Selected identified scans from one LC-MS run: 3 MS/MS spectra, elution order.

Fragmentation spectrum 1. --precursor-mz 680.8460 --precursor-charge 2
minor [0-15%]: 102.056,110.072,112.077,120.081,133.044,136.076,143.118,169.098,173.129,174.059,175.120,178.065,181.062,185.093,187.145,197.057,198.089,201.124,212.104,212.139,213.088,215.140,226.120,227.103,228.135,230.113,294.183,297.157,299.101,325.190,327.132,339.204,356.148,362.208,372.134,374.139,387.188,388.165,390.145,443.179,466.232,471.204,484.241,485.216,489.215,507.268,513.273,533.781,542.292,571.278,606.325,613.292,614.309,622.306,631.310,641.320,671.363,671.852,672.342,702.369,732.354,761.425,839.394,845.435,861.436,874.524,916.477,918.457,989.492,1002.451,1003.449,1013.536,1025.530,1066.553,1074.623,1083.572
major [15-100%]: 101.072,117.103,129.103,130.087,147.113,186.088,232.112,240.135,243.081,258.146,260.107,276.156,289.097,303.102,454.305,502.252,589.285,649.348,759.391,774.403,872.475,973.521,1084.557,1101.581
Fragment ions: 147.113 is y_1; 276.156 is y_2; 502.252 is y_4; 589.285 is y_5; 702.369 is y_6; 759.391 is y_7; 872.475 is y_8; 973.521 is y_9; 1101.581 is y_10; 631.310 is y_11(2+); 260.107 is b_2; 388.165 is b_3; 489.215 is b_4; 129.103 is y_1-18; 130.087 is y_1-17; 258.146 is y_2-18; 387.188 is y_3-18; 484.241 is y_4-18; 571.278 is y_5-18; 1083.572 is y_10-18; 1084.557 is y_10-17; 542.292 is y_10-18(2+); 622.306 is y_11-18(2+); 471.204 is b_4-18; 232.112 is a_2; 173.129 is int. IS-28; 185.093 is int. SP; 187.145 is int. TL-28; 201.124 is int. IS; 212.104 is int. QT-18; 215.140 is int. TL; 227.103 is int. PE; 230.113 is int. QT; 289.097 is int. C(+57.02)Q; 356.148 is int. PEE; 372.134 is int. C(+57.02)QT-18; 390.145 is int. C(+57.02)QT; 443.179 is int. SPEE; 101.072 is immonium Q; 102.056 is immonium E; 133.044 is immonium C(cam)
Proposed sequence: VC(+57.02)QTLGISPEEK - 99%
Modified residues: carbamidomethylation on C2
Error: +5.2 ppm
Matched intensity: 58%
Backbone bonds with an ion: 10 of 11

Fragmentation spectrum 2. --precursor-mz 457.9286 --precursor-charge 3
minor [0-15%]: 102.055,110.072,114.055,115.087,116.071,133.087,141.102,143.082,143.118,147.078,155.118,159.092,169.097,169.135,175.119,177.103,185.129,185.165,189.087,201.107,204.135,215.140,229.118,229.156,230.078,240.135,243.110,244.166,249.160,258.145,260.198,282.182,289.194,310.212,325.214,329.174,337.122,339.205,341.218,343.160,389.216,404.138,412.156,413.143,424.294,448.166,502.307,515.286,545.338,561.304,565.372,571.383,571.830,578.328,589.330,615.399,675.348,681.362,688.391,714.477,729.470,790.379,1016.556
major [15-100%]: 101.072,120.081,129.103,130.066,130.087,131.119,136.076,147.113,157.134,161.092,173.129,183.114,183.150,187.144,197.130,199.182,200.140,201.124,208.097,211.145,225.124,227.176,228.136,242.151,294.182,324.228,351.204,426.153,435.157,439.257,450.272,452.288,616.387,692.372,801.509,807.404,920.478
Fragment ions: 147.113 is y_1; 294.182 is y_2; 351.204 is y_3; 450.272 is y_4; 578.328 is y_5; 692.372 is y_6; 807.404 is y_7; 920.478 is y_8; 242.151 is b_2; 339.205 is b_3; 452.288 is b_4; 565.372 is b_5; 129.103 is y_1-18; 130.087 is y_1-17; 561.304 is y_5-17; 675.348 is y_6-17; 790.379 is y_7-17; 225.124 is b_2-17; 424.294 is a_4; 324.228 is int. PLL; 343.160 is int. LDN; 439.257 is int. PLLD; 681.362 is int. PLLDNQ; 101.072 is immonium Q; 120.081 is immonium F
Proposed sequence: LQPLLDNQVGFK - 99%
Modified residues: none
Error: +5.9 ppm
Matched intensity: 43%
Backbone bonds with an ion: 10 of 11

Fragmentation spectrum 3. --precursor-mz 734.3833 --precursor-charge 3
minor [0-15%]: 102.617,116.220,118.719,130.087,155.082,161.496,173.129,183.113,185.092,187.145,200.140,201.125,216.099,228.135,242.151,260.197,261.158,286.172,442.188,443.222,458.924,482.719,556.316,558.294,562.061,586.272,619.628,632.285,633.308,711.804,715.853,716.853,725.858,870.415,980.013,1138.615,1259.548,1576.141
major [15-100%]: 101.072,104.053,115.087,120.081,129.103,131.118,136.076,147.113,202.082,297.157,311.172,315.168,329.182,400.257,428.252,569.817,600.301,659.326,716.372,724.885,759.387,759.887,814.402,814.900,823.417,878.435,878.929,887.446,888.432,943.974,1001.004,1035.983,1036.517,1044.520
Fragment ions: 147.113 is y_1; 260.197 is y_2; 558.294 is y_10(2+); 659.326 is y_12(2+); 715.853 is y_13(2+); 759.387 is y_14(2+); 823.417 is y_15(2+); 887.446 is y_16(2+); 943.974 is y_17(2+); 1001.004 is y_18(2+); 1044.520 is y_19(2+); 201.125 is b_2; 315.168 is b_3; 428.252 is b_4; 556.316 is b_5; 814.402 is b_15(2+); 878.929 is b_16(2+); 129.103 is y_1-18; 130.087 is y_1-17; 814.900 is y_15-17(2+); 878.435 is y_16-18(2+); 183.113 is b_2-18; 297.157 is b_3-18; 870.415 is b_16-17(2+); 173.129 is a_2; 400.257 is a_4; 200.140 is int. NL-28; 202.082 is int. SN; 216.099 is int. QS; 228.135 is int. NL; 242.151 is int. LQ; 311.172 is int. QSI-18; 329.182 is int. QSI; 101.072 is immonium Q; 759.887 is y_14(2+) iso1
Proposed sequence: ISNLQQSISDAEQRGENALK - 99%
Modified residues: none
Error: +8.9 ppm
Matched intensity: 64%
Backbone bonds with an ion: 13 of 19

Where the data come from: The sample was obtained from Homo sapiens. The technique used to fragment the peptides was HCD.